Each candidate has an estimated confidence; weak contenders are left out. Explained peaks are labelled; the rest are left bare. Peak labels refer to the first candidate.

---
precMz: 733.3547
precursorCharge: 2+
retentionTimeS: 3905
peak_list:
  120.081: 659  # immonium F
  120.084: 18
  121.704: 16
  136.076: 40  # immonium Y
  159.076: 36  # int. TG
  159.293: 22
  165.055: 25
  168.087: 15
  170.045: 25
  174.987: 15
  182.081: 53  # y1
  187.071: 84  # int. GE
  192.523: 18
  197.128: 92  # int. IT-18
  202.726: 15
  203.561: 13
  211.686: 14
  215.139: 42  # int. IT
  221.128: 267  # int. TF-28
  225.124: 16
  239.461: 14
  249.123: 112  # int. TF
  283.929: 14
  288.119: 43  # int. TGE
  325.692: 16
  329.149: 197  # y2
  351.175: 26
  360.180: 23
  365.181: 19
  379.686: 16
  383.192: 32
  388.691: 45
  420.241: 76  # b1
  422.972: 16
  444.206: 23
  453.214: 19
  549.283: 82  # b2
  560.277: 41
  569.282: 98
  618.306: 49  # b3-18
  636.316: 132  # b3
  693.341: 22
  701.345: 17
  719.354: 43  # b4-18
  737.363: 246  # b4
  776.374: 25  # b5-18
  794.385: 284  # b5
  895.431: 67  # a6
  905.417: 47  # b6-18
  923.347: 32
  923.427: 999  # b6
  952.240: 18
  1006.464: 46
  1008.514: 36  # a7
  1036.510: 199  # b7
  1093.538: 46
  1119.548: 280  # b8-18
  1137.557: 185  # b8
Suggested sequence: (tmtpro)-DESTGEITFY
P(correct): 99%
Elemental formula: C59[13C]7H97N11[15N]2O24
Calculated mass: 1464.6945 Da
Precursor error: +0.2 ppm
Matched intensity: 85%
Backbone bonds with an ion: 9 of 9
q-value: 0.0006
From protein: Probable phospholipid-transporting ATPase IIA (Atp9a, O70228)
Measured neutral mass: 1464.695 Da

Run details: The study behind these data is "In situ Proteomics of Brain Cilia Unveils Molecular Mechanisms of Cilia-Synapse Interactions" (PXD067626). The sample is from Mus musculus. enzyme=trypsin. Precursor fragmentation: HCD.